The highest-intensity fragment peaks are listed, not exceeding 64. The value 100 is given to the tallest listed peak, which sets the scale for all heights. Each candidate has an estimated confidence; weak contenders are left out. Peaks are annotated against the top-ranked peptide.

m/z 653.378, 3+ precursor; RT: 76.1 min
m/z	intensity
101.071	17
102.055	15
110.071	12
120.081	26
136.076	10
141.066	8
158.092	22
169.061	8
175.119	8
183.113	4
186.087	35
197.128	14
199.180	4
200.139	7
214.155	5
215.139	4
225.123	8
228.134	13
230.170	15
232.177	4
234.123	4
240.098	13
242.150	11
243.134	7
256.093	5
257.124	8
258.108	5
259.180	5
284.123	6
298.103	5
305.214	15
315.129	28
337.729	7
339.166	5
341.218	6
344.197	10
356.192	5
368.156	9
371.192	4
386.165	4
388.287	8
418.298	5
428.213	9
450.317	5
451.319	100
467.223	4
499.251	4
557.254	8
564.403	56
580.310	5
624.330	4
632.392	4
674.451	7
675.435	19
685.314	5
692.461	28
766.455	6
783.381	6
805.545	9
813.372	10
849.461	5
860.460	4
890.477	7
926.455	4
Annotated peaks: 451.319 is y1 +K(tmtpro), 564.403 is y2 +L, 692.461 is y3 +Q, 805.545 is y4 +L, 186.087 is b2 +NA, 315.129 is b3 +E, 428.213 is b4 +L, 557.254 is b5 +E, 685.314 is b6 +Q, 813.372 is b7 +Q, 926.455 is b8 +L, 674.451 is y3-H2O, 675.435 is y3-NH3, 169.061 is b2-NH3, 298.103 is b3-NH3, 158.092 is a2, 200.139 is int(LN-CO), 214.155 is int(QL-CO), 215.139 is int(EL-CO), 225.123 is int(EL-H2O), 228.134 is int(LN), 240.098 is int(EQ-H2O), 242.150 is int(QL), 243.134 is int(EL), 257.124 is int(QQ), 258.108 is int(EQ), 341.218 is int(LNL), 356.192 is int(QLN), 368.156 is int(EQQ-H2O), 371.192 is int(LEQ), 386.165 is int(EQQ), 499.251 is int(LEQQ), 101.071 is imm(Q), 102.055 is imm(E), 305.214 is intact tag
Leading candidate: NAELEQQLNLLQLK(tmtpro)
Est. probability: 99%
Close rivals: nothing close
Elemental formula: C80[13C]7H149N21[15N]2O27 | Calculated monoisotopic mass: 1957.1169 Da | Bonds covered: 11 of 13 | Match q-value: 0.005

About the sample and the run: Source organism: Arabidopsis thaliana. Sample conditions: material: seedlings; medium: MS solid medium. Protein cleavage by trypsin. Fragmentation was carried out by HCD, with Q Exactive HF as the instrument.